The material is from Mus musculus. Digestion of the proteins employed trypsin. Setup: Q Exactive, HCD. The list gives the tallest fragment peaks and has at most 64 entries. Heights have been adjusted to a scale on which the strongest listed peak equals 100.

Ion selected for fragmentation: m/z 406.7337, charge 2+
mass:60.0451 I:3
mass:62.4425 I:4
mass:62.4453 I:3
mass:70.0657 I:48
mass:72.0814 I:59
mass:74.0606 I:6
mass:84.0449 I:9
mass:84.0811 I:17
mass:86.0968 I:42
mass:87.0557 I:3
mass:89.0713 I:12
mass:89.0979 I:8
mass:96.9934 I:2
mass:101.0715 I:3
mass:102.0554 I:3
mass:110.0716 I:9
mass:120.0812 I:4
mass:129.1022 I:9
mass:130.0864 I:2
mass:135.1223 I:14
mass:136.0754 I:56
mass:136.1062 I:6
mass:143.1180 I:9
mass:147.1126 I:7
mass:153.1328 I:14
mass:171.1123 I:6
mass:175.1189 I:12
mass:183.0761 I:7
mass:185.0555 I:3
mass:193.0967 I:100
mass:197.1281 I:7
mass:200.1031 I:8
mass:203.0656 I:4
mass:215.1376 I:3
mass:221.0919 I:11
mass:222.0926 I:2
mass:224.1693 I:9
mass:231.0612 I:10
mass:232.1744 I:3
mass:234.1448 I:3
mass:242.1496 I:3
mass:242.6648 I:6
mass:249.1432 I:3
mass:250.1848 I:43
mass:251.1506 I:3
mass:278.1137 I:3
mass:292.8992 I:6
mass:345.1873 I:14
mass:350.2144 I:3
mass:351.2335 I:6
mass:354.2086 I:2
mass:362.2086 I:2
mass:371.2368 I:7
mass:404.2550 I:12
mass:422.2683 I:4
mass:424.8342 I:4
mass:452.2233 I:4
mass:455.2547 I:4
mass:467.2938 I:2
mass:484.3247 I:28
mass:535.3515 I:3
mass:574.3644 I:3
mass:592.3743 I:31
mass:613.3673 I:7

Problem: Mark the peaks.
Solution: 153.13 is y(1) +K[Label:13C(6)]; 250.18 is y(2) +P; 351.23 is y(3) +T; 422.27 is y(4) +A; 535.35 is y(5) +I; 592.37 is y(6) +G; 221.09 is b(2) +GY; 278.11 is b(3) +G; 135.12 is y(1)-H2O; 136.11 is y(1)-NH3; 232.17 is y(2)-H2O; 404.26 is y(4)-H2O; 574.36 is y(6)-H2O; 193.10 is a(2); 143.12 is GI-CO internal; 171.11 is GI internal; 242.15 is GIA internal; 70.07 is imm P; 74.06 is imm T; 86.10 is imm L/I; 136.08 is imm Y; 222.09 is b(2) M+1

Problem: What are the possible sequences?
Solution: {"GYGIATPK[Label:13C(6)]": "99%"}

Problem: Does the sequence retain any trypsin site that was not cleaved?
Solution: None were missed.

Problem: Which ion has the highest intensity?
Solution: That's a(2) at m/z 193.0967, in other words the first 2 residues (GY), charge 1+, minus CO.

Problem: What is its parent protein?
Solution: Glutamate receptor 2 (Gria2, P23819), residues 752 to 759; it is shared, with other genes numbering 2.

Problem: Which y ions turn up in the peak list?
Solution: y1, y2, y3, y4, y5 and y6.